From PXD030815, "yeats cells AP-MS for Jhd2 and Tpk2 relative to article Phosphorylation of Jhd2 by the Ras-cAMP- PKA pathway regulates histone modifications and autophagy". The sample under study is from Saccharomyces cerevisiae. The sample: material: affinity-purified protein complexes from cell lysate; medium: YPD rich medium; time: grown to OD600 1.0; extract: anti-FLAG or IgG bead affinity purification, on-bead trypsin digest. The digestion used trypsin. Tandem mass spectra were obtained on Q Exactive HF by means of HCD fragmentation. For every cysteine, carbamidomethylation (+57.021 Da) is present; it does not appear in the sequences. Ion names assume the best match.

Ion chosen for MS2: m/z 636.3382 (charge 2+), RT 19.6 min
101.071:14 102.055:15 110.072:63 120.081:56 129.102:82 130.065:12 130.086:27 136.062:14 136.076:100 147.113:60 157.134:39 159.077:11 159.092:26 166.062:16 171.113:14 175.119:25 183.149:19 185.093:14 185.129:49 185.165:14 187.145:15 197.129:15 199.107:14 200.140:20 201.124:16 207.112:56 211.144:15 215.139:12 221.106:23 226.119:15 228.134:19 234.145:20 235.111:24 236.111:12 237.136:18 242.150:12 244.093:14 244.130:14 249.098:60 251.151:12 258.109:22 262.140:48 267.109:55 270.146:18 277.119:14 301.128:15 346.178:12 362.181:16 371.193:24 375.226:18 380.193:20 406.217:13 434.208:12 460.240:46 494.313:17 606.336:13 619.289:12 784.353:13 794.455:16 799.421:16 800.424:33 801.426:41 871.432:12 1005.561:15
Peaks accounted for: 147.113: y(1) +K; 262.140: y(2) +D; 375.226: y(3) +I; 1005.561: y(8); 267.109: b(2) +EH; 380.193: b(3) +L; 129.102: y(1)-H2O; 130.086: y(1)-NH3; 244.130: y(2)-H2O; 249.098: b(2)-H2O; 362.181: b(3)-H2O; 619.289: b(5)-H2O; 102.055: a(1); 371.193: internal LQE; 101.071: Imm-Q; 110.072: Imm-H; 120.081: Imm-F
Leading candidate: EHLQEFIIDK
Match confidence: 0.99
Modified residues: none
Chemical formula: C58H90N14O18
Calculated monoisotopic mass: 1270.6558 Da
Error: +4.8 ppm
Matched intensity: 37%
Bond coverage: 5 of 9
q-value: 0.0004
Species: Saccharomyces cerevisiae